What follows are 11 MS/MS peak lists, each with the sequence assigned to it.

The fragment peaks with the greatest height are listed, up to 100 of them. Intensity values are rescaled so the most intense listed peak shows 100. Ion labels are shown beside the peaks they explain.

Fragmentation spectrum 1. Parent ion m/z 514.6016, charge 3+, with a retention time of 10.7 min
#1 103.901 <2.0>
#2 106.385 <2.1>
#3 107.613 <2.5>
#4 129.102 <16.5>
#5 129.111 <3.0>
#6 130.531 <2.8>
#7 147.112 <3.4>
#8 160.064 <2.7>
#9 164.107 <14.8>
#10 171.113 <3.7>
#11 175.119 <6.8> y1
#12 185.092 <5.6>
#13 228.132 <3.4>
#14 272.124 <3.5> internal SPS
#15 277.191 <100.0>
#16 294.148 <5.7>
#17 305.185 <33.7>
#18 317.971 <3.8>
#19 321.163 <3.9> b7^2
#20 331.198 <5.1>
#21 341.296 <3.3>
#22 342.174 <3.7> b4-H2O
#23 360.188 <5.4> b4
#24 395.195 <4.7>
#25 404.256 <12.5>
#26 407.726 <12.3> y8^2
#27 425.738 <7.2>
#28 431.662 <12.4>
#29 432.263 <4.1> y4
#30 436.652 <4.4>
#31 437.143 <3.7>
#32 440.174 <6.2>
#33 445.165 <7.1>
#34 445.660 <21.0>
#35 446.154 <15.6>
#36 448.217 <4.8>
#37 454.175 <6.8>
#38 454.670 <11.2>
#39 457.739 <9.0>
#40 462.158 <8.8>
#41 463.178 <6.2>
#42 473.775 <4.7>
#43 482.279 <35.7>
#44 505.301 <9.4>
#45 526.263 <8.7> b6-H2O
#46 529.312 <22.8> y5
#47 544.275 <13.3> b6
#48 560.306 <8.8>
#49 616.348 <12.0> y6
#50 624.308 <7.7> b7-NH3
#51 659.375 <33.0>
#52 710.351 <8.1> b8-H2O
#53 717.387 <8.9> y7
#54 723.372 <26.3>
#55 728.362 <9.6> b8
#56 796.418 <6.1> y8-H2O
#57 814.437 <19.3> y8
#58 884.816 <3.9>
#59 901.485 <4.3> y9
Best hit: SGKSPSPSPTSPGSLR
P(correct): 99%

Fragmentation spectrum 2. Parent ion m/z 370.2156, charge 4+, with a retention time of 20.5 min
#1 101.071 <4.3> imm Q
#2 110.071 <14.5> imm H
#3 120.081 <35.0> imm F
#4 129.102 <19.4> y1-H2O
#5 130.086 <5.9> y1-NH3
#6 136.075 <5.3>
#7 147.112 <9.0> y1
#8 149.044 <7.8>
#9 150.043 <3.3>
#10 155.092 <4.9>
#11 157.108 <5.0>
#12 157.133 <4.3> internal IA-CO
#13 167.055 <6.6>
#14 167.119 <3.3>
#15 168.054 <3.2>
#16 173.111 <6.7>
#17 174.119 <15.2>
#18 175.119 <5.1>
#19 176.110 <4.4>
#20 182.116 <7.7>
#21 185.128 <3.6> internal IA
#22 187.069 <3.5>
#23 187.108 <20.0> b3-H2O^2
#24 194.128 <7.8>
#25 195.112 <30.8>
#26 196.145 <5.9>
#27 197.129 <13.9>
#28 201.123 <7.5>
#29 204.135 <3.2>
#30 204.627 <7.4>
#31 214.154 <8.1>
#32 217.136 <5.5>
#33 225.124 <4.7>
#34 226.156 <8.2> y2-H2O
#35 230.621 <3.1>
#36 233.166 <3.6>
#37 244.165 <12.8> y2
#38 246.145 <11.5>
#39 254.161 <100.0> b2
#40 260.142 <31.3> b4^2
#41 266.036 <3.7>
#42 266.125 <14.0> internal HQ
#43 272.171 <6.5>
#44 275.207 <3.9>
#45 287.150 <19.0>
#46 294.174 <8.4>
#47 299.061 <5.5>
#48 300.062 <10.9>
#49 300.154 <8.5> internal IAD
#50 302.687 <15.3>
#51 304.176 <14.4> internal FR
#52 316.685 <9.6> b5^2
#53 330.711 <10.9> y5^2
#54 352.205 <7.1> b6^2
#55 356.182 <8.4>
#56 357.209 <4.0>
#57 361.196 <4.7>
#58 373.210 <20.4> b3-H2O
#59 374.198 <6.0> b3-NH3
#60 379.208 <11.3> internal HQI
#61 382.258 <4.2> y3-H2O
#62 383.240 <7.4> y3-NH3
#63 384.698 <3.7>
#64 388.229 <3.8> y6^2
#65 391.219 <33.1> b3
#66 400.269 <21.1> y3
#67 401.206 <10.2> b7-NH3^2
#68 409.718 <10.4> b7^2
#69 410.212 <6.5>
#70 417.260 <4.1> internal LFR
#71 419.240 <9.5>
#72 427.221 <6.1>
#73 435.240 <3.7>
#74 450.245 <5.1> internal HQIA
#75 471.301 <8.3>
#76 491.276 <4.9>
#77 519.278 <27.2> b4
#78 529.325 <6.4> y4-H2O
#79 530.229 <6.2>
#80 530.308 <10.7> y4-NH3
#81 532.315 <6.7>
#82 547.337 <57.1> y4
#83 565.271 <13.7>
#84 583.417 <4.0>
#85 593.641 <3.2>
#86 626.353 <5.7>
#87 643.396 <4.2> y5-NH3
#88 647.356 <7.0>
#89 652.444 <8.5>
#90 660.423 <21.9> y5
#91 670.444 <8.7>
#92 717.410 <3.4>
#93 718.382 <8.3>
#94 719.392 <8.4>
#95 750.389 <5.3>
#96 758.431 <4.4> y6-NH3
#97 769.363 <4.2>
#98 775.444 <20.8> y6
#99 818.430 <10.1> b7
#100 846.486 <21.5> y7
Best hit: RPHQIADLFRPK
P(correct): 99%

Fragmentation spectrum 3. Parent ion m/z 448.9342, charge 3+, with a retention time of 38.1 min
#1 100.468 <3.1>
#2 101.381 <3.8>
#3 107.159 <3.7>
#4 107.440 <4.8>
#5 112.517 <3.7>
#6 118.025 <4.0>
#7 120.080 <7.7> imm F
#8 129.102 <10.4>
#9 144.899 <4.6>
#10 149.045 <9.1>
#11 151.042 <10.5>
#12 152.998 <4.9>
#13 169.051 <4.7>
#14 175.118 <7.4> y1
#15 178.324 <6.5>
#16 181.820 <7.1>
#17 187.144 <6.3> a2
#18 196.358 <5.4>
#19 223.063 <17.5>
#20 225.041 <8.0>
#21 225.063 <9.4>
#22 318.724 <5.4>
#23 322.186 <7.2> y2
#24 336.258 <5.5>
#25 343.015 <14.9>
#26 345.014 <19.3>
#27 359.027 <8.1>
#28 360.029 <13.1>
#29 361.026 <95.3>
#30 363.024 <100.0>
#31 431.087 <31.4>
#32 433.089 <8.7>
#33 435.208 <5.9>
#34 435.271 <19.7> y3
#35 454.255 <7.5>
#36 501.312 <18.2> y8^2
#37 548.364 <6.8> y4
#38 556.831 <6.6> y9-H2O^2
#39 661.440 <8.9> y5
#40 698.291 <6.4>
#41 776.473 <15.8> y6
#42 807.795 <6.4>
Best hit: LTEPKDLLIFR
P(correct): 99%

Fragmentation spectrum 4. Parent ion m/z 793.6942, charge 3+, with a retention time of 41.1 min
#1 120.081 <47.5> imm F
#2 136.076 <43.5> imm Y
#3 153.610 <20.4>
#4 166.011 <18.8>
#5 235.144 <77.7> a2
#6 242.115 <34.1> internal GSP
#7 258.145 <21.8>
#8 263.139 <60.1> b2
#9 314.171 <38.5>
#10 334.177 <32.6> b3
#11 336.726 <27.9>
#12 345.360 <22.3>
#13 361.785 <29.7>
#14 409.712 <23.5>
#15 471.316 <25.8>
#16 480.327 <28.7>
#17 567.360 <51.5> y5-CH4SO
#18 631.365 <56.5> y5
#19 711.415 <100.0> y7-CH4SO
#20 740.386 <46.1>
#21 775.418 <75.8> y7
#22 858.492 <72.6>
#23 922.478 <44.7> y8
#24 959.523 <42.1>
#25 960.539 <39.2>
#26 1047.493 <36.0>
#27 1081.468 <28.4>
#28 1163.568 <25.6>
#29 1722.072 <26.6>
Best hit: VYAAATEDM[Oxidation]DC[Carbamidomethyl]LTFGSPVLM[Oxidation]R
P(correct): 90%

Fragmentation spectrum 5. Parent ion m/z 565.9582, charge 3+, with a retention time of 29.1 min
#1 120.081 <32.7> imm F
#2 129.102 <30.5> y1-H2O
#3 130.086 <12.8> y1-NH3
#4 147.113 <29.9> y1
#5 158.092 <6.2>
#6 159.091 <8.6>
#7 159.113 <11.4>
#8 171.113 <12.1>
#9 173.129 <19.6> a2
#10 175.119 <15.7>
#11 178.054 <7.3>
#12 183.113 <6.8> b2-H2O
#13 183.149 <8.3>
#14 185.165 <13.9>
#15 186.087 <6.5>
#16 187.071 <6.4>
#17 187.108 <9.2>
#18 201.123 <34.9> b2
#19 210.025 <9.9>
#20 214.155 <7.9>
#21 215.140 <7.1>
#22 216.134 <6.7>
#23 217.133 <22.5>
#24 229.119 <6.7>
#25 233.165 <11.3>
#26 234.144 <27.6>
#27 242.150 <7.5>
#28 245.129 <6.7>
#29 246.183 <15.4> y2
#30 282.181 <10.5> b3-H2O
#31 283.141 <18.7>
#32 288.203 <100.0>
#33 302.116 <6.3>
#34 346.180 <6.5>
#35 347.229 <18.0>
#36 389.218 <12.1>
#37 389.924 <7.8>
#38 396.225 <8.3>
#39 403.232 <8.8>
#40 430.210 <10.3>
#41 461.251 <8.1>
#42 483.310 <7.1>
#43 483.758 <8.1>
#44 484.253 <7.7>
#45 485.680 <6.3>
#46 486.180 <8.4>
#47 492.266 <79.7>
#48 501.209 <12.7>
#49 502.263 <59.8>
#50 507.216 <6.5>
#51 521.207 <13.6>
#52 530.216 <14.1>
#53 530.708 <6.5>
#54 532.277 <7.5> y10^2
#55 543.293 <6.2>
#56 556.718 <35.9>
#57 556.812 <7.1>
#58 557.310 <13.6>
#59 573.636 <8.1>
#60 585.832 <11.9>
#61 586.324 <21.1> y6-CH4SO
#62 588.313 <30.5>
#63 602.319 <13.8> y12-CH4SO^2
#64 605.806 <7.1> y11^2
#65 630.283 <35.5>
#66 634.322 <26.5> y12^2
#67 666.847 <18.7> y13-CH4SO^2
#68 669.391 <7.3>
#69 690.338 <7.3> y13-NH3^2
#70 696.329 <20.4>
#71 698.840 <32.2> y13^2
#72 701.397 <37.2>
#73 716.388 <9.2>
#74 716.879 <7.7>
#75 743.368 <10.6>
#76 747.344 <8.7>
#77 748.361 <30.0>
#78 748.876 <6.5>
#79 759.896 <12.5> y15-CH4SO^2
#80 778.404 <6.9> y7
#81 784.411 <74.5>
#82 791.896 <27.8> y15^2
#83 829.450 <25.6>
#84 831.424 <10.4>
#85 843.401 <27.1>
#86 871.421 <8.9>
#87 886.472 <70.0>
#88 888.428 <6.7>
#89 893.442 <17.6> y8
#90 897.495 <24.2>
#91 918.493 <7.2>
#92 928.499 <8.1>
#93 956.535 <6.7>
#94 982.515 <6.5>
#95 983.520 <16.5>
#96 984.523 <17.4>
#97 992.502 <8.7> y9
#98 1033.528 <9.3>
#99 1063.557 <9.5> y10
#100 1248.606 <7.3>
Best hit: LSVEGFAVDKM[Oxidation]AGEVK
P(correct): 99%

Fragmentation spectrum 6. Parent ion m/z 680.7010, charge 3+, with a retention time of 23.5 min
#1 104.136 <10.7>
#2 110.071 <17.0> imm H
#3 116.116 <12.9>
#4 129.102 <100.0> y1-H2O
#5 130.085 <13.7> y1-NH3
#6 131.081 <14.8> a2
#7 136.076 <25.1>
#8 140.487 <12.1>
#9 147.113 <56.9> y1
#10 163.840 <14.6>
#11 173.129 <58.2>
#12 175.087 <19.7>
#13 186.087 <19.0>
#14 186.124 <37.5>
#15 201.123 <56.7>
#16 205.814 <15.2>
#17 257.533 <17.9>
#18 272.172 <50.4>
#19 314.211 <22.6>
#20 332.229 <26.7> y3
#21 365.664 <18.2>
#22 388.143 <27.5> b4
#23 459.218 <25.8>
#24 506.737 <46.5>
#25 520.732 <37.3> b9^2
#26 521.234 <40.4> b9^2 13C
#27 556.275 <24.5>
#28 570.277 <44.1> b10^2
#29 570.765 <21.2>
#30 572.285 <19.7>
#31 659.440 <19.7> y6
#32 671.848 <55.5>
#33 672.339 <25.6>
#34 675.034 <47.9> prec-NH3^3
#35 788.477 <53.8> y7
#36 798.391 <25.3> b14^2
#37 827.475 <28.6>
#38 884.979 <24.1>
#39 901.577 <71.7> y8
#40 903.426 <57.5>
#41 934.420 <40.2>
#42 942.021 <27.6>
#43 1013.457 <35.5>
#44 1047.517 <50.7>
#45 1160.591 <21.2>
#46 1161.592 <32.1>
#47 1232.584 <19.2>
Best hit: GTNDMKQQHVIETLIGKK
P(correct): 90%

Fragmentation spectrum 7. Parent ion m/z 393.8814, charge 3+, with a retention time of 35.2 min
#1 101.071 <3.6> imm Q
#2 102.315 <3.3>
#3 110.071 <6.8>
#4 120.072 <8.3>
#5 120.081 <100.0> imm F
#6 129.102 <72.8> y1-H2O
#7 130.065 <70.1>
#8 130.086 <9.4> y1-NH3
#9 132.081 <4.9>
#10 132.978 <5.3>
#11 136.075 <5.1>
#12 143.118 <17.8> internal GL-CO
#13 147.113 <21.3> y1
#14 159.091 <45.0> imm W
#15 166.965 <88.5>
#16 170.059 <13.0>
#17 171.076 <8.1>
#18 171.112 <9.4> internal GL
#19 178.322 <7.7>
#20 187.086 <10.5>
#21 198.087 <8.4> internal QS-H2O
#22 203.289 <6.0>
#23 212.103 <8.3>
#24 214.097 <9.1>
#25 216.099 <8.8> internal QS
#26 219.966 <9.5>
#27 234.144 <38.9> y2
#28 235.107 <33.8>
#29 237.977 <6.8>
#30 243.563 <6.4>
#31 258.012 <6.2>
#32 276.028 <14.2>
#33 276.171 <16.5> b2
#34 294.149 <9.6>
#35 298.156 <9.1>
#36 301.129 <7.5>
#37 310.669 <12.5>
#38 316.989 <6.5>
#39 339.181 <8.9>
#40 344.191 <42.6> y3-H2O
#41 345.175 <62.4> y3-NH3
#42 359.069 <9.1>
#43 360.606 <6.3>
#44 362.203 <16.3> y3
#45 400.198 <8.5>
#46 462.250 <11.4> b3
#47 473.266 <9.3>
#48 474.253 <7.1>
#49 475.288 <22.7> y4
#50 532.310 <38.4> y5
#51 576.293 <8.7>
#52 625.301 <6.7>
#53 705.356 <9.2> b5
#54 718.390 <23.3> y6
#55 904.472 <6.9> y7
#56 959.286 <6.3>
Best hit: FKWWGLQSK
P(correct): 99%

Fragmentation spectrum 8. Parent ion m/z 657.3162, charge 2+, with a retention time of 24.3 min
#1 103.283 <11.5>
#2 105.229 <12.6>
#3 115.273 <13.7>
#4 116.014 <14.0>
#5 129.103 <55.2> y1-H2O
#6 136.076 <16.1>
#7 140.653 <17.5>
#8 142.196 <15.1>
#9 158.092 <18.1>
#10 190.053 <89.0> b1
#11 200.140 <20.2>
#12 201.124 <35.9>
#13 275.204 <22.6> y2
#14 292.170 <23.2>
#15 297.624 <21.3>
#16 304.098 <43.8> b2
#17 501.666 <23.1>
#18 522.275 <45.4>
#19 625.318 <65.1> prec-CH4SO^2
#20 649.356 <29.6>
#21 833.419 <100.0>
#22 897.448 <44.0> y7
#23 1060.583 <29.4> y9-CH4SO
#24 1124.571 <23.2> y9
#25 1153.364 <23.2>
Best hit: [Acetyl]-M[Oxidation]NIM[Oxidation]DFNVKK
P(correct): 90%

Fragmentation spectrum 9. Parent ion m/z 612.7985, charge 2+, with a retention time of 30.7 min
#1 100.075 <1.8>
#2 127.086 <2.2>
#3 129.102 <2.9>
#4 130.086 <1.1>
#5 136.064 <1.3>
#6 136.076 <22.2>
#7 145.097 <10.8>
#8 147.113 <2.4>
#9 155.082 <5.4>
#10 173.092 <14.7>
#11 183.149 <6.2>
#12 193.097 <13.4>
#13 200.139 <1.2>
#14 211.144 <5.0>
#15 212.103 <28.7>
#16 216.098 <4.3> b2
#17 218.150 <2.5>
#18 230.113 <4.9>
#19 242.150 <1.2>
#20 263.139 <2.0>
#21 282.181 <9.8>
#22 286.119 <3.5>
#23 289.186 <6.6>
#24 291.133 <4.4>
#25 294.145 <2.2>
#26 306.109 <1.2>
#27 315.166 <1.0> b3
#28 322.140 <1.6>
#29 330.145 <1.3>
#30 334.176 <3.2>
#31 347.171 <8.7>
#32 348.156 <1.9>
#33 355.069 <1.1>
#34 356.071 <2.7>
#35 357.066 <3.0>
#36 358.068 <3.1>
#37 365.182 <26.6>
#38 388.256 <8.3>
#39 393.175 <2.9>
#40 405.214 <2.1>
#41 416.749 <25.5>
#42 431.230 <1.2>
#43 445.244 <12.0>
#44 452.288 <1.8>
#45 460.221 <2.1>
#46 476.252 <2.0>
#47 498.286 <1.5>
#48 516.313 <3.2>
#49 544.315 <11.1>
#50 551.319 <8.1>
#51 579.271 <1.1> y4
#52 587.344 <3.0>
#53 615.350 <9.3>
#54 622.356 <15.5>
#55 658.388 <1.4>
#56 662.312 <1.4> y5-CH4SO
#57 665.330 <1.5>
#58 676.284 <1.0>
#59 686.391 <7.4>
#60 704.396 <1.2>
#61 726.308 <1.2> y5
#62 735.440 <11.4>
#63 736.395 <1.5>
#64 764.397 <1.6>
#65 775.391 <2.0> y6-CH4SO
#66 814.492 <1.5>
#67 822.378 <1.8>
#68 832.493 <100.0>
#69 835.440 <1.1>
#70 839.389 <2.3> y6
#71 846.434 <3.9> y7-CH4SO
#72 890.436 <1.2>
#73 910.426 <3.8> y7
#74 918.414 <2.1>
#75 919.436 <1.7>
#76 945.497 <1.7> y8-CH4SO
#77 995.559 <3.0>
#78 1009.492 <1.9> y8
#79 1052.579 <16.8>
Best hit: TNVALM[Oxidation]C[Carbamidomethyl]MLR
P(correct): 85%
Runners-up: anything else (15%)

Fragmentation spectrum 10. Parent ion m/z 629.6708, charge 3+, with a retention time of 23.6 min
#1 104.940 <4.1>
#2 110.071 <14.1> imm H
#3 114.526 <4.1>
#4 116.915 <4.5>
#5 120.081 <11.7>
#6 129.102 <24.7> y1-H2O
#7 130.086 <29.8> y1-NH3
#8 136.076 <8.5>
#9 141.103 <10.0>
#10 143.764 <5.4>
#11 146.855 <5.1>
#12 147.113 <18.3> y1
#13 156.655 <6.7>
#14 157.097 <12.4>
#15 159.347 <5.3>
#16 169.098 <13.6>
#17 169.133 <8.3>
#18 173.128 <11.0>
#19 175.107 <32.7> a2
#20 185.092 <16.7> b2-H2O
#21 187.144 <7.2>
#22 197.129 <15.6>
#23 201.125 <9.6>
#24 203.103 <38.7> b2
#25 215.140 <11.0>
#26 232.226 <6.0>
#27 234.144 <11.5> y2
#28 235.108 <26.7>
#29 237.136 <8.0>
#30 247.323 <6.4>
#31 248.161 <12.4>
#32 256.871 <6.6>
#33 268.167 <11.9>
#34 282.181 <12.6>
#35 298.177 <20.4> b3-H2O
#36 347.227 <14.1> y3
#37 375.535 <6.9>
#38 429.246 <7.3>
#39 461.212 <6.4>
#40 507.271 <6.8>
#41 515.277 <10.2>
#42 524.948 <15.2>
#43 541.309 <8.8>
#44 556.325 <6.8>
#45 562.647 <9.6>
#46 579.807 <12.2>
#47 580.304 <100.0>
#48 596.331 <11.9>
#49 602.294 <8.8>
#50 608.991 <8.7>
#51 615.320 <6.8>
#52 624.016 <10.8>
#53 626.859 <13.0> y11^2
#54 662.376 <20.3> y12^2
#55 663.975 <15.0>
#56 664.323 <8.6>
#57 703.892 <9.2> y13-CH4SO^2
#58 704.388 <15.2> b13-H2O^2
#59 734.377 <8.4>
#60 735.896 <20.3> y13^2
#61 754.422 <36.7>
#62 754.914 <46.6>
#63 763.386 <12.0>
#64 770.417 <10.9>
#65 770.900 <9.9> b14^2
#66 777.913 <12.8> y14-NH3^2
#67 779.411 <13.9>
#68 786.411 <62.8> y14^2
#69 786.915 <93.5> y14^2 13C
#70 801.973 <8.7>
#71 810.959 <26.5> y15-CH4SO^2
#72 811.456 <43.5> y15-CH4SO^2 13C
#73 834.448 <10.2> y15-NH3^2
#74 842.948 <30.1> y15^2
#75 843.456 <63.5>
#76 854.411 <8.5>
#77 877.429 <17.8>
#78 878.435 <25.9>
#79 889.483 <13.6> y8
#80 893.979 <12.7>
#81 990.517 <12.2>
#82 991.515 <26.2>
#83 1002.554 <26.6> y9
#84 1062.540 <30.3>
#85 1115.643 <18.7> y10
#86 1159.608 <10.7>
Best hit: TTITM[Oxidation]AHLLAAREDLSK
P(correct): 99%

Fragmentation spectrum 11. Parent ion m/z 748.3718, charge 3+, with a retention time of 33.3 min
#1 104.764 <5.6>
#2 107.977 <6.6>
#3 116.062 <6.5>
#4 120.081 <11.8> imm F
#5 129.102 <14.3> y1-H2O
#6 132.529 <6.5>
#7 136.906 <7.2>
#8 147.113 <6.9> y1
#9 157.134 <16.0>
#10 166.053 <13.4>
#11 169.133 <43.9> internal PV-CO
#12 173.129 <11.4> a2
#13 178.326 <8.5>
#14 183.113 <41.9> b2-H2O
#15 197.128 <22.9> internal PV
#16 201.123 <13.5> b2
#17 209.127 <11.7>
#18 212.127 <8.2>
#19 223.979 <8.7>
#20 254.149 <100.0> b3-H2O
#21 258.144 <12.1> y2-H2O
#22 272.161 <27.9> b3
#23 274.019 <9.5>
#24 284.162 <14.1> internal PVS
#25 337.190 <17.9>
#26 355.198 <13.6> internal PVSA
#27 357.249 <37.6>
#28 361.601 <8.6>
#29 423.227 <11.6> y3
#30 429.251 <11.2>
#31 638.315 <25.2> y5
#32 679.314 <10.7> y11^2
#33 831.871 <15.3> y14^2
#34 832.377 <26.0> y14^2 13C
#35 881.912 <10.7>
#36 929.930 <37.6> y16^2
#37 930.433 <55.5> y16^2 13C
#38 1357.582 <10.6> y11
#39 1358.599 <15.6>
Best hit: LSAIPVSAFC[Carbamidomethyl]NSETKSQFEK
P(correct): 90%

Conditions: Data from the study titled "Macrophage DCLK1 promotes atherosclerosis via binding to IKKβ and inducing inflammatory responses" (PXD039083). This one is from Homo sapiens. Sample details: strain: HEK293T; material: cell lysate immunoprecipitate; genotype: Flag-DCLK1 overexpression; extract: co-immunoprecipitation. The digestion used trypsin. Setup: Q Exactive Plus, HCD.